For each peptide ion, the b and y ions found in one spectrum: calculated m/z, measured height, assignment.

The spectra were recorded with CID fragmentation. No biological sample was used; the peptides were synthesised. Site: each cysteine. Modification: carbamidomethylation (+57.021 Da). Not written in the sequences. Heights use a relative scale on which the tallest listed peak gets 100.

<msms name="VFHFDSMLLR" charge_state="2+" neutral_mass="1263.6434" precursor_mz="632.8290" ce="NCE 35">
<peak_mz>509.761 881.455 734.387 583.295 384.203 619.360 1018.514 531.271 646.298 532.328 1090.539 977.455 401.287 864.371 288.203 733.330 247.144 367.169 432.689 1165.582 545.773 441.231 310.183</peak_mz>
<I>100 39 20 14 13 9 9 3 3 2 2 2 1 1 1 1 1 1 1 1 1 1 1</I>
<ann>"y8++" "y7" "y6" "y9++" "b3" "y5" "y8" "b4" "b5" "y4" "b9" "b8" "y3" "b7" "y2" "b6" "b2" "b6++" "b7++" "y9" "b9++" "y7++" "y5++"</ann>
</msms>

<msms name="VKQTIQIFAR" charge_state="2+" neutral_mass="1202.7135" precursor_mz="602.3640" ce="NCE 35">
<peak_mz>976.557 848.499 634.367 552.830 570.361 747.451 356.229 228.171 479.790 393.224 958.572 506.309 811.504 698.420 457.277 1029.609 246.156 175.119 317.687 374.229 515.308 406.255 1104.652</peak_mz>
<I>100 50 38 32 20 17 16 14 14 13 12 12 8 5 5 4 4 1 1 1 1 1 1</I>
<ann>"y8" "y7" "y5" "y9++" "b5" "y6" "b3" "b2" "b8++" "y3" "b8" "y4" "b7" "b6" "b4" "b9" "y2" "y1" "y5++" "y6++" "b9++" "b7++" "y9"</ann>
</msms>

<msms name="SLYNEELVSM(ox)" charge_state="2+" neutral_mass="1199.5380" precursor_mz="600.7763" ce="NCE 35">
<peak_mz>948.467 253.085 465.238 736.315 1035.499 352.154 849.399 478.230 607.272 837.366 594.280 723.323 1000.429 364.187 201.123 166.053 1113.513</peak_mz>
<I>100 83 55 48 43 34 30 11 10 9 7 6 6 5 4 1 1</I>
<ann>"b8" "y2" "y4" "b6" "b9" "y3" "b7" "b4" "b5" "y7" "y5" "y6" "y8" "b3" "b2" "y1" "y9"</ann>
</msms>

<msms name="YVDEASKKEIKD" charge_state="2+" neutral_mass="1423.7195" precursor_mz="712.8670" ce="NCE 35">
<peak_mz>646.348 1163.594 581.801 582.301 1050.510 1162.595 918.525 847.488 631.335 1047.568 921.468 632.361 524.288 375.224 262.140 378.166 507.209 793.373 665.278 504.266 760.456 263.139 578.246 459.766 424.248</peak_mz>
<I>100 23 15 15 13 8 7 7 5 5 4 4 4 4 4 3 2 2 2 1 1 1 1 1 1</I>
<ann>"b11++" "b10" "y10++" "b10++" "b9" "y10" "y8" "y7" "y11++" "y9" "b8" "y5" "y9++" "y3" "y2" "b3" "b4" "b7" "b6" "y4" "y6" "b2" "b5" "y8++" "y7++"</ann>
</msms>

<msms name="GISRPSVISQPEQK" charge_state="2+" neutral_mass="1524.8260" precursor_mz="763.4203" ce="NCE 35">
<peak_mz>1025.574 501.267 1251.669 810.483 716.357 697.399 1112.595 897.515 258.145 1379.728 829.441 275.171 414.246 678.367 598.331 690.367 629.325 634.852 513.291 415.224 626.338 449.261 928.510 404.214 1122.627 511.299 1355.728 556.801 1015.542 349.203 464.759 508.275 1268.696</peak_mz>
<I>100 49 30 24 18 13 11 10 10 9 8 7 7 5 3 2 2 2 2 2 2 1 1 1 1 1 1 1 1 1 1 1 1</I>
<ann>"b10" "y4" "b12" "b8" "y6" "b7" "y10" "b9" "b3" "b13" "y7" "y2" "b4" "y12++" "b6" "b13++" "y5" "y11++" "b10++" "y7++" "b12++" "b9++" "y8" "y3" "b11" "b5" "y12" "y10++" "y9" "b7++" "y8++" "y9++" "y11"</ann>
</msms>

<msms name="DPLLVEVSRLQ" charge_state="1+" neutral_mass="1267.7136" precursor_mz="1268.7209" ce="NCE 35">
<peak_mz>1153.694 1122.652 1009.568 1056.641 602.362 766.435 667.366 943.557 538.324 439.255 853.467 830.473 731.405 503.294 416.262</peak_mz>
<I>100 6 6 5 3 2 2 1 1 1 1 1 1 1 1</I>
<ann>"y10" "b10" "b9" "y9" "y5" "b7" "b6" "y8" "b5" "b4" "b8" "y7" "y6" "y4" "y3"</ann>
</msms>

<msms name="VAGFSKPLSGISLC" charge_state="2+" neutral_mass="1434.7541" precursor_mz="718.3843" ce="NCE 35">
<peak_mz>1057.604 1257.720 846.439 1144.636 590.330 633.332 379.165 1061.566 800.466 887.499 636.302 974.534 629.364 292.133 572.822 549.270 668.850 375.203 604.821 1265.656 444.253 462.235 944.520 1208.634 492.249 529.306 531.287 749.386 687.382 228.134 344.195 1336.693</peak_mz>
<I>100 65 54 34 34 31 30 30 27 26 22 16 14 13 13 12 11 9 8 8 7 6 6 5 4 4 3 2 2 2 1 1</I>
<ann>"b11" "b13" "y8" "b12" "b6" "y12++" "y3" "y10" "b8" "b9" "y6" "y9" "b13++" "y2" "b12++" "y5" "y13++" "b4" "y11++" "y12" "b9++" "b5" "b10" "y11" "y4" "b11++" "y10++" "y7" "b7" "b3" "b7++" "y13"</ann>
</msms>

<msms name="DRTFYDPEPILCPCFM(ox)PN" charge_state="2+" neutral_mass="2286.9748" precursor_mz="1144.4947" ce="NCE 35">
<peak_mz>798.342 1029.942 1347.658 781.301 1507.689 1024.437 941.331 1490.648 1264.552 1234.574 1054.416 683.315 1605.675 684.248 1078.468 1911.840 956.424 895.394 1121.490 377.149 1764.772 520.251 524.217 1604.741 1086.981 1393.595 1768.738 617.791 373.183 754.348 1167.500 1915.806 674.333 561.249</peak_mz>
<I>100 100 97 83 83 74 67 51 51 47 28 27 16 12 11 7 7 4 4 4 3 3 3 3 3 3 2 2 2 1 1 1 1 1</I>
<ann>"b6" "b16++" "b11" "y6" "b12" "b8" "y7" "y12" "y10" "b10" "y8" "b5" "y13" "y5" "b17++" "b15" "b15++" "b7" "b9" "y3" "b14" "b4" "y4" "b13" "y17++" "y11" "y14" "b10++" "b3" "b12++" "y9" "y15" "b11++" "b9++"</ann>
</msms>

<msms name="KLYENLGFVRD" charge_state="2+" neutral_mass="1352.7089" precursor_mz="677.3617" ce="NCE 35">
<peak_mz>1112.537 610.843 593.304 820.431 1225.621 949.474 706.388 536.283 389.214 761.419 534.292 290.146 613.314 1064.578 965.509 242.186 405.250 818.441 648.335 556.772 475.241 532.792 483.258 297.156 381.213 1220.679 324.671</peak_mz>
<I>100 77 70 53 51 41 26 15 12 11 9 8 7 7 7 6 6 5 4 2 1 1 1 1 1 1 1</I>
<ann>"y9" "b10++" "y5" "y7" "y10" "y8" "y6" "y4" "y3" "b6" "b4" "y2" "y10++" "b9" "b8" "b2" "b3" "b7" "b5" "y9++" "y8++" "b9++" "b8++" "y5++" "b6++" "b10" "b5++"</ann>
</msms>

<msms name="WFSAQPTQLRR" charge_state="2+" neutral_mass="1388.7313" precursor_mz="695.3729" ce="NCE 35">
<peak_mz>673.410 1215.627 770.463 528.799 602.333 334.155 620.283 385.735 421.187 1056.591 485.283 492.224 572.363 969.559 898.522 444.304 449.764 1059.526 331.220 946.442 818.383 608.317 1203.659 717.336 337.209</peak_mz>
<I>100 93 83 69 53 40 34 33 32 23 22 17 11 8 8 8 7 5 5 4 4 4 2 1 1</I>
<ann>"y5" "b10" "y6" "y9++" "y10++" "b2" "b5" "y6++" "b3" "y9" "y8++" "b4" "y4" "y8" "y7" "y3" "y7++" "b9" "y2" "b8" "b7" "b10++" "y10" "b6" "y5++"</ann>
</msms>

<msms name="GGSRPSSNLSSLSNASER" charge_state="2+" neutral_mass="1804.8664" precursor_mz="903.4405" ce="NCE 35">
<peak_mz>1448.698 863.422 1631.762 950.454 663.306 856.427 1063.538 1143.575 358.183 776.390 1177.581 1030.491 1344.650 1230.607 462.231 1264.613 576.274 943.459 751.863 743.343 1415.687 846.419 676.326 708.347 1351.645 391.194 1502.719 802.903 542.268 724.852 532.273 1604.799 632.810 816.385 475.731 455.236 472.233 589.294 428.717 629.300 304.162</peak_mz>
<I>100 47 40 38 30 28 27 23 23 21 18 17 17 16 16 14 13 13 12 12 11 11 11 8 8 8 7 6 6 6 6 6 5 5 5 4 4 3 3 2 1</I>
<ann>"y14" "y8" "b17" "y9" "y6" "b9" "y10" "b12" "b4" "y7" "y11" "b11" "b14" "b13" "y4" "y12" "y5" "b10" "b16++" "b8" "b15" "y16++" "y13++" "b15++" "y13" "y3" "b16" "y15++" "b6" "y14++" "y10++" "y15" "y12++" "b17++" "y9++" "b5" "b10++" "y11++" "b9++" "b7" "y2"</ann>
</msms>

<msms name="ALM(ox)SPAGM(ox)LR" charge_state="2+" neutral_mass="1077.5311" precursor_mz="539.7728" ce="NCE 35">
<peak_mz>447.712 747.382 660.350 419.196 332.164 894.417 492.260 504.254 904.427 563.297 288.203 791.343 374.195 587.286 185.128 330.679 175.119 435.238 516.249 644.307 282.152</peak_mz>
<I>100 87 83 29 19 15 10 8 7 6 6 5 5 4 4 4 3 2 2 1 1</I>
<ann>"y8++" "y7" "y6" "b4" "b3" "y8" "y4" "y9++" "b9" "y5" "y2" "b8" "y7++" "b6" "b2" "y6++" "y1" "y3" "b5" "b7" "y5++"</ann>
</msms>

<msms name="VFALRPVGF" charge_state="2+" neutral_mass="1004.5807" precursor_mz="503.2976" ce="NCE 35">
<peak_mz>759.451 247.144 688.414 575.330 587.366 419.229 318.181 783.488 453.763 420.758 840.509 431.265 223.108 166.086 906.520 380.229 392.247 684.419 294.187 322.176 344.711</peak_mz>
<I>100 37 21 19 18 17 16 10 8 8 7 6 5 4 4 2 2 1 1 1 1</I>
<ann>"y7" "b2" "y6" "y5" "b5" "y4" "b3" "b7" "y8++" "b8++" "b8" "b4" "y2" "y1" "y8" "y7++" "b7++" "b6" "b5++" "y3" "y6++"</ann>
</msms>

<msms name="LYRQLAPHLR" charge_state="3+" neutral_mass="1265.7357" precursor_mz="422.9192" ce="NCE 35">
<peak_mz>522.315 261.661 745.436 373.221 674.398 288.203 337.703 561.314 577.333 593.352 213.135 495.801 175.119 417.751 297.180 433.256 490.277 281.161 425.262 277.155 546.819 217.132 706.436 842.488 834.494</peak_mz>
<I>100 38 17 15 7 6 6 6 5 5 4 4 3 3 2 2 2 2 1 1 1 1 1 1 1</I>
<ann>"y4" "y4++" "b6" "b6++" "b5" "y2" "b5++" "b4" "y9++" "y5" "y3++" "y8++" "y1" "y7++" "y5++" "b3" "b8++" "b4++" "y3" "b2" "b9++" "b3++" "y6" "b7" "y7"</ann>
</msms>